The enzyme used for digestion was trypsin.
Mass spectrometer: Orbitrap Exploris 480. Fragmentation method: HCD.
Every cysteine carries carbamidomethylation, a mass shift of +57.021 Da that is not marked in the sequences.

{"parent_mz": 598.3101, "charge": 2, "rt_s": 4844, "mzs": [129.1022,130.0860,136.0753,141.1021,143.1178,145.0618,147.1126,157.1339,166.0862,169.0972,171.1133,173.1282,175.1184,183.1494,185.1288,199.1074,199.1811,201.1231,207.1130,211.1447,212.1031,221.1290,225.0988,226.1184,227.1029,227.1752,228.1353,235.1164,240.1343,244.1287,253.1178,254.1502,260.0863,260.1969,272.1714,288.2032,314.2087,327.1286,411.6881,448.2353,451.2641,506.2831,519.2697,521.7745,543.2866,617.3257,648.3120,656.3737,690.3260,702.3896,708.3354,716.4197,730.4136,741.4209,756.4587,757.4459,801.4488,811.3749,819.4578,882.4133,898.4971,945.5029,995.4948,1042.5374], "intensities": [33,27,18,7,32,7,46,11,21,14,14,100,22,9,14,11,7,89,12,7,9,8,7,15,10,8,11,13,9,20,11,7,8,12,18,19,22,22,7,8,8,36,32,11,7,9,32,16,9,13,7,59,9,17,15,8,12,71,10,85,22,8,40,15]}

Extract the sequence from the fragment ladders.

The precursor at m/z 598.3101, charge 2+, has a neutral mass of 1194.606 Da.

y series read C-terminus first; origin at water plus a proton (19.018):
y1 175.1184: +156.1006 = R
y2 288.2032: +113.0848 = L/I
y3 448.2353: +160.0321 = C(+57.02)
y4 519.2697: +71.0344 = A
y5 648.3120: +129.0423 = E
y6 811.3749: +163.0629 = Y
y7 882.4133: +71.0384 = A
y8 995.4948: +113.0815 = L/I
Delta mass, final y ion to intact peptide (MH+): 200.12 = perhaps L/I + S, or T + V (order unknown)

b-ion series, N-terminus onward, starting at 1.007 (a proton):
b2 201.1231: +200.1158 = perhaps L/I + S, or T + V (order unknown)
b3 314.2087: +113.0856 = L/I

These steps get as far as {200.1158}LAYEACLR, leaving the gaps open. Each L may be isoleucine.

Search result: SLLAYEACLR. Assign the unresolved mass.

SL accounts for the 200.1158 gap (calc. 200.116).
The peptide's calculated mass is 1194.607 Da.

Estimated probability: 0.99
Fragment ions:
| m/z | ion |
|---|---|
| 136.0753 | imm. Y |
| 157.1339 | int. LA-CO |
| 173.1282 | a2 |
| 175.1184 | y1 |
| 185.1288 | int. LA |
| 199.1811 | int. LL-CO |
| 201.1231 | b2 |
| 227.1752 | int. LL |
| 288.2032 | y2 |
| 314.2087 | b3 |
| 448.2353 | y3 |
| 519.2697 | y4 |
| 648.3120 | y5 |
| 811.3749 | y6 |
| 882.4133 | y7 |
| 995.4948 | y8 |